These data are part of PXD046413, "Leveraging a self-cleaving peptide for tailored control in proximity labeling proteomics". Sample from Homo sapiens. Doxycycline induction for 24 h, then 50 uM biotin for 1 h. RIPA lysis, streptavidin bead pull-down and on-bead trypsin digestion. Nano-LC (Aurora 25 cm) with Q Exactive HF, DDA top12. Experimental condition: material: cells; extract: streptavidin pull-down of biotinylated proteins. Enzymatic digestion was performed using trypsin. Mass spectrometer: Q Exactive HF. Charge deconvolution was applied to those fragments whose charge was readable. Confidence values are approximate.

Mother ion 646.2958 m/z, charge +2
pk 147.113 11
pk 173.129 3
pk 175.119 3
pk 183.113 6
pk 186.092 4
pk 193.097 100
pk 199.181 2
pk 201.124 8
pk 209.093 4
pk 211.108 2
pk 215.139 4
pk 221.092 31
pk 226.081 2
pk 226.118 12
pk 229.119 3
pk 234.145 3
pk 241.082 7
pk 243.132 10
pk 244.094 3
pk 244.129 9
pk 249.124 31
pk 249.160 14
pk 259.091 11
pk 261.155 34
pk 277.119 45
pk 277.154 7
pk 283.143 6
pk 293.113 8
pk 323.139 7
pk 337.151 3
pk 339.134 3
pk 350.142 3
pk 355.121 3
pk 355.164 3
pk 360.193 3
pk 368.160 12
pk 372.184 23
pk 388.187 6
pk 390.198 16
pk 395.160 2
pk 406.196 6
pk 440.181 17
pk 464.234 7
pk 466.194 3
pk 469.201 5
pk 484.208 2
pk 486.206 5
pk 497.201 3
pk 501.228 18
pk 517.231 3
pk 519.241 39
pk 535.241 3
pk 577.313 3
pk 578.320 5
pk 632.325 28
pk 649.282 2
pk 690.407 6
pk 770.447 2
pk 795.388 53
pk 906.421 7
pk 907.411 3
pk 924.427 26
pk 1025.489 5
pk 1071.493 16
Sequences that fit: {"GYFEYIEENK": "99%"}
Mods: none | Calculated mass: 1290.5768 Da | Bond coverage: 8 of 9 | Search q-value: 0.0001 | Organism: Homo sapiens | Observed mass: 1290.577 Da
Marked peaks:
147.113,y1
193.097,a2
215.139,int(IE-CO)
221.092,b2
226.081,int(EN-H2O)
241.082,int(EE-H2O)
243.132,int(IE)
244.094,int(EN)
244.129,y2-NH3
249.124,int(FE-CO)
249.160,int(YI-CO)
259.091,int(EE)
261.155,y2
277.119,int(FE)
277.154,int(YI)
293.113,int(EY)
368.160,b3
372.184,y3-H2O
388.187,int(EYI-H2O)
390.198,y3
406.196,int(EYI)
440.181,int(YFE)
497.201,b4
501.228,y4-H2O
519.241,y4
535.241,int(EYIE)
632.325,y5
795.388,y6
906.421,y7-H2O
907.411,y7-NH3
924.427,y7
1071.493,y8